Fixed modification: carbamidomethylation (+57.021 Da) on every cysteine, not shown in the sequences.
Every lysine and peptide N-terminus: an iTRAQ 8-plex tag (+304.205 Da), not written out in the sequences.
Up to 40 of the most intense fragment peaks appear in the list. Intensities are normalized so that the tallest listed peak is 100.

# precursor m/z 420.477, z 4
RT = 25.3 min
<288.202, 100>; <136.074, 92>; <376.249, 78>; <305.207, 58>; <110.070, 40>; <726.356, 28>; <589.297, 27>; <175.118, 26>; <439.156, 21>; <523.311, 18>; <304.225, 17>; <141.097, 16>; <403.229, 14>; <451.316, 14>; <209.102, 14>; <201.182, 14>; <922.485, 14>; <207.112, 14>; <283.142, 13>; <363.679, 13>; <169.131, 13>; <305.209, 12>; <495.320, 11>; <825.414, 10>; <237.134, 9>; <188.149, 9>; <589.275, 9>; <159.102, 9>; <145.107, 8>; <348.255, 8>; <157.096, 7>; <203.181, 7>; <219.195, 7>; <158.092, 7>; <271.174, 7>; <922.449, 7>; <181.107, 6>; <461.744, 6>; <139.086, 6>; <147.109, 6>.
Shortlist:
1) AFYAPVHADDLR: 99%
Modified residues: only the fixed ones
Theoretical neutral mass: 1677.8782 Da
Share of listed intensity explained: 69%
Backbone bonds with an ion: 9 of 11
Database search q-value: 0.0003
Source protein: Solute carrier family 12 member 2 (SLC12A2, A0ABI7YV03)
Location: 845-856
Annotation:
  110.070 immonium H
  136.074 immonium Y
  158.092 y1-17
  175.118 y1
  181.107 int. HA-28
  209.102 int. HA
  237.134 int. VH
  271.174 y2-17
  288.202 y2
  348.255 a1
  363.679 y6^2
  376.249 b1
  403.229 y3
  439.156 int. HADD
  461.744 y8^2
  495.320 a2
  523.311 b2
  589.297 y5
  726.356 y6
  825.414 y7
  922.485 y8

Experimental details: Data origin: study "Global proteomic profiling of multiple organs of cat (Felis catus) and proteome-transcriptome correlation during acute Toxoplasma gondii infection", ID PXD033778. The material is from Felis catus. Recorded for this sample: time: 7 days post-infection. The proteins were cleaved with trypsin. Acquisition instrument: TripleTOF 5600.